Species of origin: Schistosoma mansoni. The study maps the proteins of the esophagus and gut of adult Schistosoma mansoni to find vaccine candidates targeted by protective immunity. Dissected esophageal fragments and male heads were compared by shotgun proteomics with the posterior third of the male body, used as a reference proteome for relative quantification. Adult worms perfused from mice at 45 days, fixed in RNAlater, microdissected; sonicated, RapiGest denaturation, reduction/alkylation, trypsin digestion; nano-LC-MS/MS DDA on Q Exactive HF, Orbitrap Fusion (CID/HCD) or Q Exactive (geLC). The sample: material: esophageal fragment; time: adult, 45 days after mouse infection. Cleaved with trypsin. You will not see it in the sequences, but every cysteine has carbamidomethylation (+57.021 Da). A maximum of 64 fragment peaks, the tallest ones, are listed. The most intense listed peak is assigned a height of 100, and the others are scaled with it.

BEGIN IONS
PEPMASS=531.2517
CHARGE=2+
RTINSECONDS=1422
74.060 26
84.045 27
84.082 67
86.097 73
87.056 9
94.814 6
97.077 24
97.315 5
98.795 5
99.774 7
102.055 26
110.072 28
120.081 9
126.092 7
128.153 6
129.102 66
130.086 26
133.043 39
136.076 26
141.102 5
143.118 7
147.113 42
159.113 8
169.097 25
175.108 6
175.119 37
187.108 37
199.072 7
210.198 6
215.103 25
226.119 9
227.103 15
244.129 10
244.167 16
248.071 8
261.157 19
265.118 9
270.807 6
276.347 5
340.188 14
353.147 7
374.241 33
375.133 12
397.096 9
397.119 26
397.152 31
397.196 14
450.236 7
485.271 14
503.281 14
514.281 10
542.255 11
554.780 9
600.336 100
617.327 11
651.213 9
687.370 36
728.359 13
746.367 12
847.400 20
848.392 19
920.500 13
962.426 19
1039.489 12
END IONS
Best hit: VDCSPELNK, 99%
Modified residues: only the fixed ones | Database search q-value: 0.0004 | From protein: Putative titin (G4V6G9) | Position in protein: 689-697 | Organism: Schistosoma mansoni
Explained peaks:
| m/z | ion |
|---|---|
| 147.113 | y1+ |
| 261.157 | y2+ |
| 374.241 | y3+ |
| 503.281 | y4+ |
| 600.336 | y5+ |
| 687.370 | y6+ |
| 847.400 | y7+ |
| 962.426 | y8+ |
| 215.103 | b2+ |
| 375.133 | b3+ |
| 129.102 | y1-H2O+ |
| 130.086 | y1-NH3+ |
| 244.129 | y2-NH3+ |
| 485.271 | y4-H2O+ |
| 187.108 | a2+ |
| 340.188 | int. PEL |
| 84.045 | Imm-E-H2O |
| 84.082 | Imm-K-NH3 |
| 86.097 | Imm-L/I |
| 87.056 | Imm-N |
| 102.055 | Imm-E |
| 133.043 | Imm-C(cam) |